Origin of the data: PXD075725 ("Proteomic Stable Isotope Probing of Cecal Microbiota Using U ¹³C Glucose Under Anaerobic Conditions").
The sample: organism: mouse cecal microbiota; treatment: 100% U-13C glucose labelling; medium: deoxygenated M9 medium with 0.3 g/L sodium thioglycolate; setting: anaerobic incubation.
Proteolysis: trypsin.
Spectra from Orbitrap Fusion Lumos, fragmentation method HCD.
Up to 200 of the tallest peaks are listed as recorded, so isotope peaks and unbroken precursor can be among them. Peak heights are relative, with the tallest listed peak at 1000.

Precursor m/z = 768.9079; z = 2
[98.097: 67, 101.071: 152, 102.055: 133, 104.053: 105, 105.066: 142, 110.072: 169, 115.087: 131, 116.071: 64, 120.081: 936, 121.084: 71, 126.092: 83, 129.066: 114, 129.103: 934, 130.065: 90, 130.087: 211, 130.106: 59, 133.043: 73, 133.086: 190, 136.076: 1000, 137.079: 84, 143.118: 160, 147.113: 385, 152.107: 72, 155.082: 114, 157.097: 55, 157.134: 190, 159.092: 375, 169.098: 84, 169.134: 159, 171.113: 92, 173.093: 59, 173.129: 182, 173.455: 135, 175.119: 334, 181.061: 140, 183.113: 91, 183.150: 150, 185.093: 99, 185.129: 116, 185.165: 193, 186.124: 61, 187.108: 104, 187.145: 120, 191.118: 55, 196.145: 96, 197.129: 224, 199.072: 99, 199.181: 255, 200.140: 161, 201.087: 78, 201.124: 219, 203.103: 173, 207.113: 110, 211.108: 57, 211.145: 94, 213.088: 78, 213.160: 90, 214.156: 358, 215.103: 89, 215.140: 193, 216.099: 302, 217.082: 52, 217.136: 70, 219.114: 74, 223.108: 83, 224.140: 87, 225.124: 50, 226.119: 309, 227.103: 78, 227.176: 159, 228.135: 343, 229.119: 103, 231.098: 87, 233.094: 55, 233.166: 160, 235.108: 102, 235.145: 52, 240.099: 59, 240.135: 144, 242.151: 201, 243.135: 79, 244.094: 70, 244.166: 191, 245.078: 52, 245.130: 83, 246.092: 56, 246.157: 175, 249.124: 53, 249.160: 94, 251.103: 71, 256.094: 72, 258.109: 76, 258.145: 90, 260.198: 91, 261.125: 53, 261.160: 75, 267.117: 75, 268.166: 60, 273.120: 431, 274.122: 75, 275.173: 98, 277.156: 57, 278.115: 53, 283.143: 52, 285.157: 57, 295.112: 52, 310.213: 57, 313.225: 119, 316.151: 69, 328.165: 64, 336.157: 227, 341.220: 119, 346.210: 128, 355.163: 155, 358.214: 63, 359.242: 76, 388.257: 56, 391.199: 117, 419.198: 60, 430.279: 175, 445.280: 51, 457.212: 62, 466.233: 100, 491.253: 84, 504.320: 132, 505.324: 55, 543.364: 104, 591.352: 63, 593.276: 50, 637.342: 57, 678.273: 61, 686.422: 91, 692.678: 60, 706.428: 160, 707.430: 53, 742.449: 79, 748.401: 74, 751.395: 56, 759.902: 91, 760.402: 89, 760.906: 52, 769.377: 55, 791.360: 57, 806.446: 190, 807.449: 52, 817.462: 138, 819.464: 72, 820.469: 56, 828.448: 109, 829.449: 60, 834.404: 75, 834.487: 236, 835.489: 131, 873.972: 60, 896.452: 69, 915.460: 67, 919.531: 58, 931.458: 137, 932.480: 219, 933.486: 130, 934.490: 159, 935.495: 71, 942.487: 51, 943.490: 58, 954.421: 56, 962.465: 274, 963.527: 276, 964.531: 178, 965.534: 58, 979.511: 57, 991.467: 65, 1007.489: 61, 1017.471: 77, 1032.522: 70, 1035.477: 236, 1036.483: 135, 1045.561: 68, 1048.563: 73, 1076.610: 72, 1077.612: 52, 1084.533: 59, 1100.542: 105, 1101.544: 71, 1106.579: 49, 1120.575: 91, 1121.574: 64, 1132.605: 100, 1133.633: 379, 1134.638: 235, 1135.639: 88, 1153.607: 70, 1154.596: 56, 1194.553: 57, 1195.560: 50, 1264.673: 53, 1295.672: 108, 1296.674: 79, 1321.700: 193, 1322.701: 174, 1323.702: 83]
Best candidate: QIYSLDMGALVAGAK [99%]
Monoisotopic mass: 1535.8018 Da
Error: -0.3 ppm
Matched intensity: 23%
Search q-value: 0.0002
Measured neutral mass: 1535.801 Da
Residues whose order the peaks leave open: Q1-I2, S4-D6, G8-L10, G13-A14
Peak identities:
- 101.07: a1
- 104.05: imm M
- 129.10: y1-18
- 130.09: y1-17
- 130.11: y1-18 M+1
- 136.08: imm Y
- 137.08: imm Y M+1
- 147.11: y1
- 200.14: y2-18
- 201.12: y2-17
- 214.16: a2
- 224.14: b2-18
- 225.12: b2-17
- 228.14: VAG internal
- 242.15: b2
- 258.15: y3-17
- 275.17: y3
- 316.15: SLD internal
- 341.22: GALV internal
- 346.21: y4
- 445.28: y5
- 686.42: y8
- 759.90: parent-18^2+
- 760.40: parent-18^2+ M+1
- 760.91: parent-18^2+ M+2
- 817.46: y9
- 915.46: y10-17
- 1132.61: y12
- 1295.67: y13
- 1296.67: y13 M+1
Further peaks fit a co-eluting peptide: TEKENYEKYWDDISPFIK, 3+, precursor 769.04. Ions: b2 231.10, y2 260.20, y4 504.32, y5 591.35, y7 819.46, y8 934.49, y9 1120.58